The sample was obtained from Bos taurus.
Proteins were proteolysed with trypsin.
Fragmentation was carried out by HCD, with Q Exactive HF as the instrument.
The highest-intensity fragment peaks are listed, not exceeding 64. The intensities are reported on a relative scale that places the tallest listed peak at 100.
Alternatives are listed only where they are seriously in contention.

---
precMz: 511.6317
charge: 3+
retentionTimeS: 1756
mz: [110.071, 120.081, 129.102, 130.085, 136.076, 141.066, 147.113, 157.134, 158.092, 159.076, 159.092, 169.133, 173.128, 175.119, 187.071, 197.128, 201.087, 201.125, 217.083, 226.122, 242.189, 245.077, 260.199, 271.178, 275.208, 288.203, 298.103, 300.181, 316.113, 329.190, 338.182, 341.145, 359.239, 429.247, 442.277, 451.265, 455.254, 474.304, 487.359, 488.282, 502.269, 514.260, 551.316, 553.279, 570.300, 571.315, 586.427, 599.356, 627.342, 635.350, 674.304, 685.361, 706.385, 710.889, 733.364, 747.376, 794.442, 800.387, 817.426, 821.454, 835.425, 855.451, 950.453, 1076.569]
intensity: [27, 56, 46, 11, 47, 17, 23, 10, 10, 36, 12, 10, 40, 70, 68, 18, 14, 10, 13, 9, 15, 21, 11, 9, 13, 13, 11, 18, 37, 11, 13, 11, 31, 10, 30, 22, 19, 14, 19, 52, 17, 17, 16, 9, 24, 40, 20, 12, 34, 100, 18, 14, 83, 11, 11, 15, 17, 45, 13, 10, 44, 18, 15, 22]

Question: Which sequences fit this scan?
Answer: RATLENDFVVLKK - very strong

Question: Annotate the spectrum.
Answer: {"imm. F": 120.081, "y1-H2O": 129.102, "y1-NH3": 130.085, "y1": 147.113, "y2": 275.208, "b3": 329.190, "b4": 442.277, "y4": 487.359, "b5": 571.315, "y5": 586.427, "b6": 685.361, "b7": 800.387}
Probably mixed in: ADEAFEALR (2+), giving y1 175.119, b2 187.071, y2 288.203, b3 316.113, y3 359.239, y4 488.282, y5 635.350, y6 706.385, y7 835.425, y8 950.453